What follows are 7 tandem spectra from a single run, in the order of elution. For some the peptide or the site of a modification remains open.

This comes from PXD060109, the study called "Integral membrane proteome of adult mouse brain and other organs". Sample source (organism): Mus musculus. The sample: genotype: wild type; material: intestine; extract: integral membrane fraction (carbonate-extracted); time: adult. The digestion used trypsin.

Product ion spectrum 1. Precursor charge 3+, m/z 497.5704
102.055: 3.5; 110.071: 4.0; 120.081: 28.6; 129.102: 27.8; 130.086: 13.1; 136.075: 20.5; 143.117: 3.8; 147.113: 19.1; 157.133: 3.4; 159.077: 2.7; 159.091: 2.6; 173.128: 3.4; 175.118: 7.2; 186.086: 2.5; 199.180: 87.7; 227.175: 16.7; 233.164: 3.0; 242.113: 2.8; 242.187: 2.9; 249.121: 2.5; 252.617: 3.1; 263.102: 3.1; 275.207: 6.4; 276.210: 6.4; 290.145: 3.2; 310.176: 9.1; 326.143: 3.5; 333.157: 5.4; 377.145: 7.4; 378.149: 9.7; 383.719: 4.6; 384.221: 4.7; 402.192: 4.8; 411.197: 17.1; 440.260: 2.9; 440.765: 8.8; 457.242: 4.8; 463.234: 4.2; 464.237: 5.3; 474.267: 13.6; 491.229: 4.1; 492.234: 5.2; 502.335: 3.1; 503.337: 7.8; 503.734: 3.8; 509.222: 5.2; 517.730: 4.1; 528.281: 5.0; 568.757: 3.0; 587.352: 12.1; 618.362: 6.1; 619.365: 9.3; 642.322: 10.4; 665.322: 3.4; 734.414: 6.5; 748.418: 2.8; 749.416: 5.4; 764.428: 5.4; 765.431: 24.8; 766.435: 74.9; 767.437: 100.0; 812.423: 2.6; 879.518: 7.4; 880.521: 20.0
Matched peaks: 147.113 -> y(1) +K, 310.176 -> y(2) +Y, 457.242 -> y(3) +F, 528.281 -> y(4) +A, 642.322 -> y(5) +N, 812.423 -> y(7) +GL, 517.730 -> b(9)^2+, 129.102 -> y(1)-H2O, 130.086 -> y(1)-NH3, 509.222 -> b(9)-NH3^2+, 102.055 -> Imm-E, 120.081 -> Imm-F, 136.075 -> Imm-Y
Peptide candidates: {"M[Oxidation]YKEE[Dehydrated]GLNAFYK": 0.35, "M[Oxidation]YKE[Dehydrated]EGLNAFYK": 0.35}

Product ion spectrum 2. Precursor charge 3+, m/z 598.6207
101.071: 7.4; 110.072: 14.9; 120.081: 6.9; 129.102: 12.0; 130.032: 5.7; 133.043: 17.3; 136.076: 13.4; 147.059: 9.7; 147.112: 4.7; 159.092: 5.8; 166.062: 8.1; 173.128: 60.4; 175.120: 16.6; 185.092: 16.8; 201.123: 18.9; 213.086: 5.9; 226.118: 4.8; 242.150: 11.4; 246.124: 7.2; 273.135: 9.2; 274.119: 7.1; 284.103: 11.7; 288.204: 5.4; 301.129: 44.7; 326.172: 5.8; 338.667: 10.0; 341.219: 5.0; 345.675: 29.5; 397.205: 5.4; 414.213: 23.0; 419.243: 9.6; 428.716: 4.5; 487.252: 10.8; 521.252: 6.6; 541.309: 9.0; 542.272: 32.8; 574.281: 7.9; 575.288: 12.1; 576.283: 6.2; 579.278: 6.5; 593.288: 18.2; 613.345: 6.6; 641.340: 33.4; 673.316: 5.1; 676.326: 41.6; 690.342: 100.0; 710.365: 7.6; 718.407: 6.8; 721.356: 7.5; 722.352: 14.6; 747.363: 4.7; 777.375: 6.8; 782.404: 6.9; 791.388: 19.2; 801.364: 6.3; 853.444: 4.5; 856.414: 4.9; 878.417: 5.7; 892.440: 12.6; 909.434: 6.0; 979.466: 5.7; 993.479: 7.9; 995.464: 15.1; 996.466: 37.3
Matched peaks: 175.120 -> y(1) +R, 288.204 -> y(2) +L, 419.243 -> y(3) +M, 593.288 -> y(4) +C[Propionamide], 690.342 -> y(5) +P, 345.675 -> y(5)^2+, 791.388 -> y(6) +T, 892.440 -> y(7) +T, 993.479 -> y(8) +T, 747.363 -> y(12)^2+, 301.129 -> b(2) +YH, 414.213 -> b(3) +I, 542.272 -> b(4) +Q, 641.340 -> b(5) +V, 801.364 -> b(6) +C[Carbamidomethyl], 673.316 -> y(5)-NH3, 273.135 -> a(2), 613.345 -> a(5), 242.150 -> int IQ, 341.219 -> int IQV, 101.071 -> Imm-Q, 110.072 -> Imm-H, 133.043 -> Imm-C(cam), 136.076 -> Imm-Y
Peptide candidates: {"YHIQVC[Carbamidomethyl]TTTPC[Propionamide]MLR": 0.90}
Elemental formula: C76H124N22O22S3
Calculated monoisotopic mass: 1792.8423 Da
Protein's organism: Mus musculus

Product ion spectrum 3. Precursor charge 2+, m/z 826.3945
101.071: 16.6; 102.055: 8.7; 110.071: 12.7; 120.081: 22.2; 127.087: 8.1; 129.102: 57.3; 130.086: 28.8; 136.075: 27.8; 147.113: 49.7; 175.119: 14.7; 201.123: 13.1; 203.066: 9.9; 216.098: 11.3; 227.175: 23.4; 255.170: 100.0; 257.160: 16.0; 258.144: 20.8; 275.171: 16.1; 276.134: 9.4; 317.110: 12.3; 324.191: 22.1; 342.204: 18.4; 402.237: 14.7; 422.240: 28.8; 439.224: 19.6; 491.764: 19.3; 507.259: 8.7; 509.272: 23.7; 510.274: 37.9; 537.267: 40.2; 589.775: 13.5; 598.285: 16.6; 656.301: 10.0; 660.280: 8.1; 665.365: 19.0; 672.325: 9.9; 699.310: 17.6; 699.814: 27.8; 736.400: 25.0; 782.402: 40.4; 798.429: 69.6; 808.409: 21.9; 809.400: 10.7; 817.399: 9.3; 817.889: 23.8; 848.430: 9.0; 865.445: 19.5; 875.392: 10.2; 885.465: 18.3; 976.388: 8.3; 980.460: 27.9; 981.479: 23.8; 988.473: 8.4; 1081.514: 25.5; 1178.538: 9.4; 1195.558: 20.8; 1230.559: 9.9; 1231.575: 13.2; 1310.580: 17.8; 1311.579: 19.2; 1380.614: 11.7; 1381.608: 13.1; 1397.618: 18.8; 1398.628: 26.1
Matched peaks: 147.113 -> y(1) +K, 275.171 -> y(2) +Q, 422.240 -> y(3) +F, 537.267 -> y(4) +D, 665.365 -> y(5) +K, 736.400 -> y(6) +A, 865.445 -> y(7) +E, 980.460 -> y(8) +D, 1081.514 -> y(9) +T, 1195.558 -> y(10) +N, 598.285 -> y(10)^2+, 1310.580 -> y(11) +D, 1397.618 -> y(12) +S, 699.310 -> y(12)^2+, 255.170 -> b(2) +[Formyl]-LL, 342.204 -> b(3) +S, 672.325 -> b(6) +DNT, 1230.559 -> b(11), 129.102 -> y(1)-H2O, 130.086 -> y(1)-NH3, 257.160 -> y(2)-H2O, 258.144 -> y(2)-NH3, 1178.538 -> y(10)-NH3, 589.775 -> y(10)-NH3^2+, 1380.614 -> y(12)-NH3, 324.191 -> b(3)-H2O, 439.224 -> b(4)-H2O, 227.175 -> a(2), 817.399 -> parent-H2O^2+, 817.889 -> parent-NH3^2+, 201.123 -> int LS, 203.066 -> int SD, 216.098 -> int NT, 276.134 -> int FQ, 317.110 -> int SDN, 101.071 -> Imm-Q, 102.055 -> Imm-E, 120.081 -> Imm-F, 699.814 -> y(12)^2+ iso1, 1311.579 -> y(11) iso1, 1381.608 -> y(12)-NH3 iso1, 1398.628 -> y(12) iso1
Peptide candidates: {"[Formyl]-LLSDNTDEAKDFQK": 0.85}
Elemental formula: C70H110N18O28
Calculated monoisotopic mass: 1650.7737 Da
Protein's organism: Mus musculus

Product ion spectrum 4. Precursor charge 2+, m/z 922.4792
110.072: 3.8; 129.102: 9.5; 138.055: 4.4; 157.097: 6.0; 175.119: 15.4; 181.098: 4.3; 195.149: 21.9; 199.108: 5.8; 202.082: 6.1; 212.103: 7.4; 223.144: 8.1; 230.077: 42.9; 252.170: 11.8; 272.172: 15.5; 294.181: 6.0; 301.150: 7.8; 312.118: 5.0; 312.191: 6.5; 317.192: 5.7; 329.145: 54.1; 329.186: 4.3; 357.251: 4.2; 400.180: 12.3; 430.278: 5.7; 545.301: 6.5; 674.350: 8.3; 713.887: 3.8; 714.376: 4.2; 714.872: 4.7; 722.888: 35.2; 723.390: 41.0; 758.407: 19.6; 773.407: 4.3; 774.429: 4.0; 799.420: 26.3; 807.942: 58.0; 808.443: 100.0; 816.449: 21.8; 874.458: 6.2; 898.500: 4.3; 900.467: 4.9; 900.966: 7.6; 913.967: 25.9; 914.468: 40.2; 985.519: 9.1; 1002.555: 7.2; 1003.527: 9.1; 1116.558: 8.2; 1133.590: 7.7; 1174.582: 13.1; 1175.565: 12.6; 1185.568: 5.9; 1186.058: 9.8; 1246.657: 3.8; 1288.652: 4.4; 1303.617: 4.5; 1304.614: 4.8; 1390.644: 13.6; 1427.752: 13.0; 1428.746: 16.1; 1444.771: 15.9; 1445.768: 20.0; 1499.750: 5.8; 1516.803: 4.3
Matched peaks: 175.119 -> y(1) +R, 272.172 -> y(2) +P, 816.449 -> y(6), 1002.555 -> y(8) +SV, 1133.590 -> y(9) +M, 1444.771 -> y(12) +PTL, 722.888 -> y(12)^2+, 758.407 -> y(13)^2+ +A, 807.942 -> y(14)^2+ +V, 230.077 -> b(2) +ND, 329.145 -> b(3) +V, 400.180 -> b(4) +A, 799.420 -> y(6)-NH3, 985.519 -> y(8)-NH3, 1116.558 -> y(9)-NH3, 1427.752 -> y(12)-NH3, 713.887 -> y(12)-H2O^2+, 714.376 -> y(12)-NH3^2+, 312.118 -> b(3)-NH3, 202.082 -> a(2), 301.150 -> a(3), 913.967 -> parent-NH3^2+, 181.098 -> int PT-H2O, 199.108 -> int PT, 294.181 -> int PTL-H2O, 312.191 -> int PTL, 714.872 -> y(12)-NH3^2+ iso1, 723.390 -> y(12)^2+ iso1, 808.443 -> y(14)^2+ iso1, 914.468 -> parent-NH3^2+ iso1, 1428.746 -> y(12)-NH3 iso1, 1445.768 -> y(12) iso1
Peptide candidates: {"NDVAPTLMSVPQYRPR": 0.99}
Elemental formula: C80H130N24O24S
Calculated monoisotopic mass: 1842.9411 Da
Protein's organism: Mus musculus

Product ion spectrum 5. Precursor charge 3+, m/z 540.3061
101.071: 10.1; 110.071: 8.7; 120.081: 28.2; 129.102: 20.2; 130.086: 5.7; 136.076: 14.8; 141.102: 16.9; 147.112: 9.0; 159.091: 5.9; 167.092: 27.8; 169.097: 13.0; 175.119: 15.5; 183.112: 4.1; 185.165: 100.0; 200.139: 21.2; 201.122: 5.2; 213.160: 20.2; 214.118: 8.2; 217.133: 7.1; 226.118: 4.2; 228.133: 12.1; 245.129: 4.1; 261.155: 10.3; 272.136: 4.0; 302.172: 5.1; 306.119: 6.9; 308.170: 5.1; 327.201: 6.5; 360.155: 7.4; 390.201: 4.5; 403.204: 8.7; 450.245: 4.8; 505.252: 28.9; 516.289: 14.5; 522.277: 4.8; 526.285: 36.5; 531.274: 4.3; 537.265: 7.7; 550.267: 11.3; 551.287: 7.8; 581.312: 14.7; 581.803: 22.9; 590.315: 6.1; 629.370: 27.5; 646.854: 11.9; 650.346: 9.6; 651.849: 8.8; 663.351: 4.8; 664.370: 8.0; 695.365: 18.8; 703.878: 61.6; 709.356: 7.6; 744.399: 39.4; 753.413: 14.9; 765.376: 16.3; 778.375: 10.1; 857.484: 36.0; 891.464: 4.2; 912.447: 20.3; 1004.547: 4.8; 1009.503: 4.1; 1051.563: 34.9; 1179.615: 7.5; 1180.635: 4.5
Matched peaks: 175.119 -> y(1) +R, 403.204 -> y(3) +NN, 516.289 -> y(4) +L, 629.370 -> y(5) +L, 744.399 -> y(6) +D, 857.484 -> y(7) +L, 1051.563 -> y(8) +H[Carbamidomethyl], 526.285 -> y(8)^2+, 1179.615 -> y(9) +Q, 590.315 -> y(9)^2+, 646.854 -> y(10)^2+ +L, 703.878 -> y(11)^2+ +N, 753.413 -> y(12)^2+ +V, 213.160 -> b(2) +LV, 327.201 -> b(3) +N, 272.136 -> y(2)-NH3, 581.312 -> y(9)-H2O^2+, 581.803 -> y(9)-NH3^2+, 695.365 -> y(11)-NH3^2+, 185.165 -> a(2), 200.139 -> int NL-CO, 214.118 -> int VN, 228.133 -> int NL, 308.170 -> int H[Carbamidomethyl]L, 101.071 -> Imm-Q, 110.071 -> Imm-H
Peptide candidates: {"LVNLQH[Carbamidomethyl]LDLLNNR": 0.75}

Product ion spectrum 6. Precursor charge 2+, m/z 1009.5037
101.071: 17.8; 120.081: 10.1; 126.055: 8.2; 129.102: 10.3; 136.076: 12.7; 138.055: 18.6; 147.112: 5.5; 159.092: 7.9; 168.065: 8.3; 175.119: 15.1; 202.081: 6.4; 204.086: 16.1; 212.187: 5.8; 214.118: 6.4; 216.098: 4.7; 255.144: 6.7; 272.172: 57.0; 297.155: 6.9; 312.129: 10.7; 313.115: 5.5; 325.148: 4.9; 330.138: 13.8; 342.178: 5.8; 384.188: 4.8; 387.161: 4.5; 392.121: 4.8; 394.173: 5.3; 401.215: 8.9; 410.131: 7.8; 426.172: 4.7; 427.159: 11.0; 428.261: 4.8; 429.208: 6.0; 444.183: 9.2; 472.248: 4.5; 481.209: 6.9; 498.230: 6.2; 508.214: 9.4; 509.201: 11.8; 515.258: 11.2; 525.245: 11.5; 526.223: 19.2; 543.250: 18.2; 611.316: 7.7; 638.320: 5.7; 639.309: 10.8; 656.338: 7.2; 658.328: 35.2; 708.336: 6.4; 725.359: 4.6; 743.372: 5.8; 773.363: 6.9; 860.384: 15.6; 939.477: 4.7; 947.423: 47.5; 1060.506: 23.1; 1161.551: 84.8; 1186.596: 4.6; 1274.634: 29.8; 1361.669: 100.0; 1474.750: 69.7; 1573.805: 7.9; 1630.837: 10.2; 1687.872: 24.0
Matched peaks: 175.119 -> y(1) +R, 272.172 -> y(2) +P, 401.215 -> y(3) +E, 472.248 -> y(4) +A, 658.328 -> y(5) +W, 773.363 -> y(6) +D, 860.384 -> y(7) +S, 947.423 -> y(8) +S, 1060.506 -> y(9) +I, 1161.551 -> y(10) +T, 1274.634 -> y(11) +I, 1361.669 -> y(12) +S, 1474.750 -> y(13) +I, 1573.805 -> y(14) +V, 1630.837 -> y(15) +G, 1687.872 -> y(16) +G, 202.081 -> b(2) +NS, 330.138 -> b(3) +Q, 387.161 -> b(4) +G, 444.183 -> b(5) +G, 543.250 -> b(6) +V, 656.338 -> b(7) +I, 743.372 -> b(8) +S, 255.144 -> y(2)-NH3, 384.188 -> y(3)-NH3, 312.129 -> b(3)-H2O, 313.115 -> b(3)-NH3, 426.172 -> b(5)-H2O, 427.159 -> b(5)-NH3, 525.245 -> b(6)-H2O, 526.223 -> b(6)-NH3, 638.320 -> b(7)-H2O, 639.309 -> b(7)-NH3, 725.359 -> b(8)-H2O, 939.477 -> b(10)-H2O, 515.258 -> a(6), 214.118 -> int GGV, 216.098 -> int SQ, 342.178 -> int QGGV, 101.071 -> Imm-Q, 159.092 -> Imm-W
Peptide candidates: {"NSQGGVISITISSDWAEPR selected as M+1": 0.99}
Elemental formula: C86H137N25O31
Calculated monoisotopic mass: 2015.9912 Da
Protein's organism: Mus musculus

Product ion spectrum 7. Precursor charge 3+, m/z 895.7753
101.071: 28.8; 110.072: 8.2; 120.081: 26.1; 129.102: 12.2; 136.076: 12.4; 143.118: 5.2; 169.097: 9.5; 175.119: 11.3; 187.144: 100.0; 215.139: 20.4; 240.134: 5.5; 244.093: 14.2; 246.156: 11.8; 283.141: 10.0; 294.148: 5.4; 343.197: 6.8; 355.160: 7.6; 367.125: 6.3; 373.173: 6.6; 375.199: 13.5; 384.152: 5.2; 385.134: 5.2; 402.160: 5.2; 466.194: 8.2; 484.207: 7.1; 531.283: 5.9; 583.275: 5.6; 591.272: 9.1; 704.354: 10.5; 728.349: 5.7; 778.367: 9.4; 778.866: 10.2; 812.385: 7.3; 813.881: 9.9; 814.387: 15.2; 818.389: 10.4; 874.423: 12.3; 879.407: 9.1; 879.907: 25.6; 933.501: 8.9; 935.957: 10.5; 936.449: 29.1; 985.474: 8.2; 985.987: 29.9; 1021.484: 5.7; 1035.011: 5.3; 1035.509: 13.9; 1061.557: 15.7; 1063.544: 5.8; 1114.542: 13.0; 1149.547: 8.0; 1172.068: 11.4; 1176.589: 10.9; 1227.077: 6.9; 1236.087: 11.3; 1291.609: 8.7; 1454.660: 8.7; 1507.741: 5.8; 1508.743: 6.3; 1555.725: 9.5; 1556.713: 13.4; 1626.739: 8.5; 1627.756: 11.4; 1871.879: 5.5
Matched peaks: 175.119 -> y(1) +R, 246.156 -> y(2) +A, 375.199 -> y(3) +E, 591.272 -> y(5) +TD, 704.354 -> y(6) +L, 933.501 -> y(8) +TK, 1061.557 -> y(10) +GA, 531.283 -> y(10)^2+, 1176.589 -> y(11) +D, 1291.609 -> y(12) +D, 1454.660 -> y(13) +Y, 1555.725 -> y(14) +T, 778.367 -> y(14)^2+, 1626.739 -> y(15) +A, 813.881 -> y(15)^2+, 879.407 -> y(16)^2+ +M, 935.957 -> y(17)^2+ +L, 985.474 -> y(18)^2+ +V, 1035.011 -> y(19)^2+ +V, 215.139 -> b(2) +TI, 343.197 -> b(3) +Q, 1508.743 -> b(14), 1227.077 -> y(23)-NH3^2+, 187.144 -> a(2), 244.093 -> int QD, 373.173 -> int DGTV, 402.160 -> int QDGT, 101.071 -> Imm-Q, 136.076 -> Imm-Y, 778.866 -> y(14)^2+ iso1, 814.387 -> y(15)^2+ iso1, 879.907 -> y(16)^2+ iso1, 1035.509 -> y(19)^2+ iso1, 1627.756 -> y(15) iso1
Peptide candidates: {"TIQDGTVVLMATYDDGATKLTDEAR selected as M+1": 0.99}
Elemental formula: C113H186N30O43S
Calculated monoisotopic mass: 2683.3011 Da
Protein's organism: Mus musculus